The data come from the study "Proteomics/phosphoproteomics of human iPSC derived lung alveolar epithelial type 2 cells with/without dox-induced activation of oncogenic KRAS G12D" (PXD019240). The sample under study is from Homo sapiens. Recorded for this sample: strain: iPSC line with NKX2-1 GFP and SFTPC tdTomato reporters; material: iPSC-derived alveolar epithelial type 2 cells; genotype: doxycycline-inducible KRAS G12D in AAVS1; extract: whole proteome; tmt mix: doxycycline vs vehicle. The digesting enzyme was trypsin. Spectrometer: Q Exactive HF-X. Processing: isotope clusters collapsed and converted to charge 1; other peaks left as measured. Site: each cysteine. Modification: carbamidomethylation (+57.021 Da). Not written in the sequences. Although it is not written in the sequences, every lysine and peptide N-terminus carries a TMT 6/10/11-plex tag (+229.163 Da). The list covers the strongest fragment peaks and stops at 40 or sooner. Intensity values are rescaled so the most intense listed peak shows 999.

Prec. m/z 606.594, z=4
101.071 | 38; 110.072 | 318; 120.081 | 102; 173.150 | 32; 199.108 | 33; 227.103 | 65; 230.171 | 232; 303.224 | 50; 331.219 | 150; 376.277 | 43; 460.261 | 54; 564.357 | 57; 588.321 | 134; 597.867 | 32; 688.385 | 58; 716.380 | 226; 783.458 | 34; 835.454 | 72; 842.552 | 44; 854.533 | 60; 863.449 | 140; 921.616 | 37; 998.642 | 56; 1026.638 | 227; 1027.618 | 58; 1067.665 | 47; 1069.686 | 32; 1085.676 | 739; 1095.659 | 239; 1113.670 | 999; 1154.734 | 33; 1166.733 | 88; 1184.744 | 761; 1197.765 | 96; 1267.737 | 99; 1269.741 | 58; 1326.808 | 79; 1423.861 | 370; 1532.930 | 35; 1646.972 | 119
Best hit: TEQQFHPEIYKSTK
Conf.: almost certain, 99%
Other possibilities: nothing close
Modified residues: only the fixed ones
Chemical formula: C102[13C]12H178N23[15N]3O31
Theoretical neutral mass: 2422.3465 Da
Bond coverage: 11 of 13
Protein's organism: Homo sapiens
Precursor neutral mass: 2422.347 Da
Residues whose order the peaks leave open: I9-Y10, S12-T13
Assignments:
- 376.277: y1
- 564.357: y3
- 921.616: y4
- 1197.765: y6
- 1326.808: y7
- 1423.861: y8
- 331.219: b1
- 460.261: b2
- 588.321: b3
- 716.380: b4
- 863.449: b5
- 303.224: a1
- 688.385: a4
- 835.454: a5
- 101.071: Imm-Q
- 110.072: Imm-H
- 120.081: Imm-F
- 230.171: whole tag